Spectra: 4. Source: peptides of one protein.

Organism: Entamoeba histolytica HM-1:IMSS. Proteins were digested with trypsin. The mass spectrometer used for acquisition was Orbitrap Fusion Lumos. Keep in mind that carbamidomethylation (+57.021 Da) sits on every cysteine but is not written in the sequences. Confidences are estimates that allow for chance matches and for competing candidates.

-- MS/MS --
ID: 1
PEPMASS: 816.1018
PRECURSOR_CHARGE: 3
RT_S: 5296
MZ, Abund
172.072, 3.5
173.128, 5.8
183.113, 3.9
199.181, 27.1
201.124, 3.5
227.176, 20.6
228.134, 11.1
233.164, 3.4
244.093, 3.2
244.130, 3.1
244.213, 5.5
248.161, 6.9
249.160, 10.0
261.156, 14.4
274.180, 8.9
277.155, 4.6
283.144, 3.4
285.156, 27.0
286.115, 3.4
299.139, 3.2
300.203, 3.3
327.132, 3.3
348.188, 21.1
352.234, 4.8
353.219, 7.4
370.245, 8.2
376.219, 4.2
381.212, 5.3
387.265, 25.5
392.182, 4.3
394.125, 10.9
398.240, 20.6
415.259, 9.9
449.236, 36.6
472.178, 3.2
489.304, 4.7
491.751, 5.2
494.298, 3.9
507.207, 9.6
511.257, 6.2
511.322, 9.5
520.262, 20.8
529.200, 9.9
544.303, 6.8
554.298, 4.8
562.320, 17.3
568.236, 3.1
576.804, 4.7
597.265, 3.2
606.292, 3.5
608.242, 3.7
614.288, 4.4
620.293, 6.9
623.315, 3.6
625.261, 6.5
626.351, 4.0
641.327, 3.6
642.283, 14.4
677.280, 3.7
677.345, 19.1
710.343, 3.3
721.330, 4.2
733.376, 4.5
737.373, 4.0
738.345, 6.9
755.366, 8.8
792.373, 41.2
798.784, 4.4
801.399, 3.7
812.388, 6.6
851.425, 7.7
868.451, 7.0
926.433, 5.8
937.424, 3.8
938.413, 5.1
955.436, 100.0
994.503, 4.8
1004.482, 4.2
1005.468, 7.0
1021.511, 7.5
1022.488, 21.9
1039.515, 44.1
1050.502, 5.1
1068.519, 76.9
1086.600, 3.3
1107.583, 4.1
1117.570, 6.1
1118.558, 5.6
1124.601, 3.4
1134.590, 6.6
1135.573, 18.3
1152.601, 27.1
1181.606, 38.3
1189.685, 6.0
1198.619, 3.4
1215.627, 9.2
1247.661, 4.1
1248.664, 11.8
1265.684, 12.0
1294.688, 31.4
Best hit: INGIIDQNNGILILYDDITSNK (almost certain, 99%)
Annotation: 172.07 int NG | 199.18 int II-CO | 227.18 int II | 228.13 b2 | 244.09 int DQ | 244.13 y2-NH3 | 249.16 int LY-CO | 261.16 y2 | 277.16 int LY | 285.16 b3 | 286.12 int NNG | 348.19 y3 | 370.25 a4 | 381.21 b4-NH3 | 392.18 int LYD | 394.13 int YDD | 398.24 b4 | 449.24 y4 | 472.18 int DQNN | 494.30 b5-NH3 | 507.21 int LYDD | 511.32 b5 | 562.32 y5 | 626.35 b6 | 677.35 y6 | 792.37 y7 | 851.43 b8-NH3 | 868.45 b8 | 937.42 y8-H2O | 938.41 y8-NH3 | 955.44 y8 | 1021.51 b10-H2O | 1022.49 b10-NH3 | 1039.52 b10 | 1050.50 y9-H2O | 1068.52 y9 | 1124.60 a11 | 1134.59 b11-H2O | 1135.57 b11-NH3 | 1152.60 b11 | 1181.61 y10 | 1248.66 b12-NH3 | 1265.68 b12 | 1294.69 y11

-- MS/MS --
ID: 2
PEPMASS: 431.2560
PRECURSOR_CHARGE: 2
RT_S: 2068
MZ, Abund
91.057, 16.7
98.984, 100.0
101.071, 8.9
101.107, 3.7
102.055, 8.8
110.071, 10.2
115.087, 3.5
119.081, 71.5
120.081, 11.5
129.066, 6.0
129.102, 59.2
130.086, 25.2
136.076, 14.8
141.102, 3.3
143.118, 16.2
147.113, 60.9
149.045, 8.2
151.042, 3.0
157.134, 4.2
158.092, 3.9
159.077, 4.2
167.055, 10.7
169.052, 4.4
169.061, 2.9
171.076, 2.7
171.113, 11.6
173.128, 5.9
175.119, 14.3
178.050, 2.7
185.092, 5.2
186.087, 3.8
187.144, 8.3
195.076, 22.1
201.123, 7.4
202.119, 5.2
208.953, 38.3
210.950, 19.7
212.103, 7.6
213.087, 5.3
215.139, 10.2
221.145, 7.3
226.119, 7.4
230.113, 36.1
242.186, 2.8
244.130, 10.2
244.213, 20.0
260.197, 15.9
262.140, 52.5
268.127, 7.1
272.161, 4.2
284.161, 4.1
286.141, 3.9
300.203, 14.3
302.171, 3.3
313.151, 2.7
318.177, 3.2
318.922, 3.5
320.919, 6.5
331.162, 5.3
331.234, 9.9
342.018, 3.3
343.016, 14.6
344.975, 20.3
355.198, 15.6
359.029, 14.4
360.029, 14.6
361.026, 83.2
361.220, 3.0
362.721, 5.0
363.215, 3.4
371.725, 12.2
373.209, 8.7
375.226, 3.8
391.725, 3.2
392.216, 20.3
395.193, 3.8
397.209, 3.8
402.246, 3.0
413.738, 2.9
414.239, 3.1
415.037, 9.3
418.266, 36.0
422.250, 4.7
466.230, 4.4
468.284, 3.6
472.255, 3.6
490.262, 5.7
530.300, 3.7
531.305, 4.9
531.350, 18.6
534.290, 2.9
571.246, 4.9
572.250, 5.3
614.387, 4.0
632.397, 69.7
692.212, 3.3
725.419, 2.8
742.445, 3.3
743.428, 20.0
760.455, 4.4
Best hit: TQTISALK (almost certain, 99%)
Annotation: 101.07 imm. Q | 101.11 imm. K | 129.10 y1-H2O | 130.09 y1-NH3 | 147.11 y1 | 201.12 y4-NH3++ | 202.12 a2 | 212.10 b2-H2O | 213.09 b2-NH3 | 230.11 b2 | 242.19 y2-H2O | 260.20 y2 | 272.16 int ISA | 284.16 int TIS-H2O | 302.17 int TIS | 313.15 b3-H2O | 331.16 b3 | 331.23 y3 | 371.73 y7-H2O++ | 373.21 int TISA | 418.27 y4 | 422.25 parent-H2O++ | 531.35 y5 | 614.39 y6-H2O | 632.40 y6 | 742.45 y7-H2O | 743.43 y7-NH3 | 760.46 y7

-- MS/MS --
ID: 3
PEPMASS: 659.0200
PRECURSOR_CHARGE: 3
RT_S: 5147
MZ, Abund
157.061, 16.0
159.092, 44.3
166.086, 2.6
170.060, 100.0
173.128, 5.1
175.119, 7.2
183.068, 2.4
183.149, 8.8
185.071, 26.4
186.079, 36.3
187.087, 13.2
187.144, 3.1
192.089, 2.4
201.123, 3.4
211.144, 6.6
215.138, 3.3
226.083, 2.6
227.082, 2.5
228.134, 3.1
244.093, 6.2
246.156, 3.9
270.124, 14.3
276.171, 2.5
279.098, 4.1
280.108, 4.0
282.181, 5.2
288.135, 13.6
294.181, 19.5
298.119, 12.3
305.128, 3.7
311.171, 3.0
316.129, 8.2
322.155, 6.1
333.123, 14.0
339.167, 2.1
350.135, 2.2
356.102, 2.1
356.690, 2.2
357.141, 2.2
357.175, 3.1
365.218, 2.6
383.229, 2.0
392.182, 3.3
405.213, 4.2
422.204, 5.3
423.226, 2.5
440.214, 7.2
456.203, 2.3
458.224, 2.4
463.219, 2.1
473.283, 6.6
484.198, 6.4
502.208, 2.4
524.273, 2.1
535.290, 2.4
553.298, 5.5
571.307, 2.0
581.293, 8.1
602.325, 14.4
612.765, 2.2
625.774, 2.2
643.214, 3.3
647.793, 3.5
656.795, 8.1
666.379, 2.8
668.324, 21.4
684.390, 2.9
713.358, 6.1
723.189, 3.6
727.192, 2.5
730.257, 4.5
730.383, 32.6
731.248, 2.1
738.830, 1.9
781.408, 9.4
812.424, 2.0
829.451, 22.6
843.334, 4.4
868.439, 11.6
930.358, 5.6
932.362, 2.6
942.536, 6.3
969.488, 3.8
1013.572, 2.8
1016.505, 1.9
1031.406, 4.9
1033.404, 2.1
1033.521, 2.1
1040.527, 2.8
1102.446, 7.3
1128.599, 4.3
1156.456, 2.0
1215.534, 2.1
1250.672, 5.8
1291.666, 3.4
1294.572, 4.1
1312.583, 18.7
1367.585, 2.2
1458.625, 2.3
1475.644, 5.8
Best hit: ENLTILYDALVQENIAR (almost certain, 99%)
Annotation: 175.12 y1 | 226.08 b2-H2O | 244.09 b2 | 246.16 y2 | 339.17 b3-H2O | 350.14 int YDA | 356.69 y6-H2O++ | 357.18 b3 | 392.18 int LYD | 440.21 b4-H2O | 458.22 b4 | 463.22 int LYDA | 473.28 y4 | 553.30 b5-H2O | 571.31 b5 | 602.33 y5 | 666.38 b6-H2O | 684.39 b6 | 713.36 y6-NH3 | 730.38 y6 | 812.42 y7-NH3 | 829.45 y7 | 942.54 y8 | 1013.57 y9 | 1033.52 b9 | 1128.60 y10 | 1291.67 y11

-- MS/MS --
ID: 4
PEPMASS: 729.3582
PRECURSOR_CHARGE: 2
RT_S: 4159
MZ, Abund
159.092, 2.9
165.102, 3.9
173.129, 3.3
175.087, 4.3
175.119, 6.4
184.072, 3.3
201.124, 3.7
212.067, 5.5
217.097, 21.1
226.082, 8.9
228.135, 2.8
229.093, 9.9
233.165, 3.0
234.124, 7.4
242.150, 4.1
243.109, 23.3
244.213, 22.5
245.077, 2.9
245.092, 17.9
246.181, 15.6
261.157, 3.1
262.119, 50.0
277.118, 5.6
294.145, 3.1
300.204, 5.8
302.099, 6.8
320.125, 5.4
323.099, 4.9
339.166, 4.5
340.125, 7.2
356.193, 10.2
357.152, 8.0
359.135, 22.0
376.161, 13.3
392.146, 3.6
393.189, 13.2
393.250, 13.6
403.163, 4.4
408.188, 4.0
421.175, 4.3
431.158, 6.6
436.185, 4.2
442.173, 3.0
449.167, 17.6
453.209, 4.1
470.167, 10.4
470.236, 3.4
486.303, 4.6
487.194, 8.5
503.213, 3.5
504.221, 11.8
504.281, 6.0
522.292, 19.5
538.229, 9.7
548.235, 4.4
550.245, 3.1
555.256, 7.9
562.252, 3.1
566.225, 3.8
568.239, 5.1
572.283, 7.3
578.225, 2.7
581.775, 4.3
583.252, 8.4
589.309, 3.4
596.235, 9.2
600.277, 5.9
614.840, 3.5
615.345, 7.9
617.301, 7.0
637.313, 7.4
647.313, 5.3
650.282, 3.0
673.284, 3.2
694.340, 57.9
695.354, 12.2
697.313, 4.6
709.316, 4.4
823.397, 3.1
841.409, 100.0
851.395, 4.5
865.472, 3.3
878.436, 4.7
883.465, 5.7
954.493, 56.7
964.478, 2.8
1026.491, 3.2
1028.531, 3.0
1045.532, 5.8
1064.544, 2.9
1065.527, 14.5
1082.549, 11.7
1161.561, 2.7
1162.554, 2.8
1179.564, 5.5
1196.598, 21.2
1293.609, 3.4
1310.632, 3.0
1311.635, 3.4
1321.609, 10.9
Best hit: FNNQLFGDEFVK (almost certain, 99%)
Annotation: 229.09 int NN | 233.17 int LF-CO | 234.12 a2 | 242.15 int QL | 243.11 int NQ | 245.08 int DE | 245.09 b2-NH3 | 246.18 y2 | 261.16 int LF | 262.12 b2 | 277.12 int EF | 302.10 int GDE | 320.13 int FGD | 356.19 int NQL | 357.15 int NNQ | 359.14 b3-NH3 | 376.16 b3 | 392.15 int DEF | 393.25 y3 | 449.17 int FGDE | 470.24 int NNQL | 487.19 b4-NH3 | 504.22 b4 | 504.28 y4-H2O | 522.29 y4 | 589.31 a5 | 600.28 b5-NH3 | 617.30 b5 | 637.31 y5 | 647.31 y11-NH3++ | 694.34 y6 | 823.40 y7-H2O | 841.41 y7 | 954.49 y8 | 1064.54 y9-H2O | 1065.53 y9-NH3 | 1082.55 y9 | 1179.56 y10-NH3 | 1196.60 y10 | 1310.63 y11 | 1311.64 y11 isotope

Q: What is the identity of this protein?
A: Proteasome regulatory subunit, putative (EHI_182600, C4LV41).

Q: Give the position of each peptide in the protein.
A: TQTISALK (198-205), FNNQLFGDEFVK (263-274), ENLTILYDALVQENIAR (275-291), INGIIDQNNGILILYDDITSNK (328-349).

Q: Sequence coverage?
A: 15% of the protein: 59 of 385 residues.